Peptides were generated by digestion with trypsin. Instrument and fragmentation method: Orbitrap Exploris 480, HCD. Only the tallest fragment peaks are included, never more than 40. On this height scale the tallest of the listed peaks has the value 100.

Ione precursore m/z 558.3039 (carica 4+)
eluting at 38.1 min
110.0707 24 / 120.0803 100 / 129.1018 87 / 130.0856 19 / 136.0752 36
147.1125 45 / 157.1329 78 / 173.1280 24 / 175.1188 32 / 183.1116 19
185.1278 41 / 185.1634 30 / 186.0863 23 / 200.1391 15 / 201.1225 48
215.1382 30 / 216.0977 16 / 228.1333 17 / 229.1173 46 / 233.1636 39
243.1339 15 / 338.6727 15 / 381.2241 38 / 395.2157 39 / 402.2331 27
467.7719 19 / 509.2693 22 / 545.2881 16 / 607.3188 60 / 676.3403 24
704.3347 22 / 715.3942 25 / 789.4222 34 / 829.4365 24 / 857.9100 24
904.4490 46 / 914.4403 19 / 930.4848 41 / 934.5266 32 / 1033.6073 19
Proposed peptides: {"GQLNINSEVEIVGFTEKPKK": "60%"}
Fragment ions: {"147.1125": "y1", "934.5266": "y8", "467.7719": "y8^2+", "1033.6073": "y9", "186.0863": "b2", "129.1018": "y1-H2O", "130.0856": "y1-NH3", "509.2693": "b5-NH3", "120.0803": "immonium F"}